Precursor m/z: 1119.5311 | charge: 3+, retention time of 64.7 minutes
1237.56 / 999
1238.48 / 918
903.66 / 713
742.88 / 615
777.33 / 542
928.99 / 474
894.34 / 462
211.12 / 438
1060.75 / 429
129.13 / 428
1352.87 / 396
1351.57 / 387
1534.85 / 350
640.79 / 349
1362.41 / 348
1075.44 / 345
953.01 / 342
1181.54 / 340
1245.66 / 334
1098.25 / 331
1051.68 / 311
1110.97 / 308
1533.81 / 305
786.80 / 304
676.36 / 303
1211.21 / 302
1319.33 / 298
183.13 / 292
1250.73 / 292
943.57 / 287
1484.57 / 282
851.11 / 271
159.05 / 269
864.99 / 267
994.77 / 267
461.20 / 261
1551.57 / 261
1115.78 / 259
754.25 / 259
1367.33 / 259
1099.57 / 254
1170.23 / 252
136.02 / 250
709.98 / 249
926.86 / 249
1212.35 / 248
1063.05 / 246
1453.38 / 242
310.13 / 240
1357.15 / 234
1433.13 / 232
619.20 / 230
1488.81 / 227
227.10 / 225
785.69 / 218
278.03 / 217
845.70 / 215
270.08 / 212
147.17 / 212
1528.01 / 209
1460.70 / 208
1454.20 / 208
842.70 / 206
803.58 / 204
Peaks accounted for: 1237.56 is y10 | 1238.48 is y10 isotope | 903.66 is b17²⁺ | 742.88 is b14²⁺ | 894.34 is b8 | 1060.75 is b20²⁺ | 129.13 is a1 or y1-H2O | 1351.57 is y11 | 1051.68 is b20-H2O²⁺ | 786.80 is b15²⁺ | 676.36 is y11²⁺ or b6-H2O | 1484.57 is b14 | 851.11 is b16-H2O²⁺ | 994.77 is y17²⁺ or b19-H2O²⁺ | 1551.57 is y13 | 754.25 is y6 | 136.02 is imm(Y) | 619.20 is y10²⁺ | 278.03 is y2 | 270.08 is b2 | 147.17 is y1
ID: RLHSLSISSDTTADSFSSLNPEEQEALYMK (high)
Modified residues: none
Calculated monoisotopic mass: 3355.5878 Da
Error: -4.9 ppm
Share of listed intensity explained: 40%
Backbone bonds with an ion: 10 of 29
Taxon: Mus musculus
Neutral mass: 3355.571 Da
Order taken from the database: R1-L2, H3-S8, S9-D14, F16-S17, S18-L19, P21-Q24, E25-Y28

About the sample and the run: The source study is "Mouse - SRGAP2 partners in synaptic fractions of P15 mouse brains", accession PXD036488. Taxonomy: Mus musculus. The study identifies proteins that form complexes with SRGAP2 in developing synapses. Conditions of this sample: strain: Swiss; material: brain synaptic membrane fraction; time: postnatal day 15; extract: co-immunoprecipitation, on-bead tryptic digest. Digestion of the proteins employed trypsin. Precursors were fragmented using HCD; instrument: Orbitrap Fusion. Expect fragment mass errors of up to 0.5 m/z.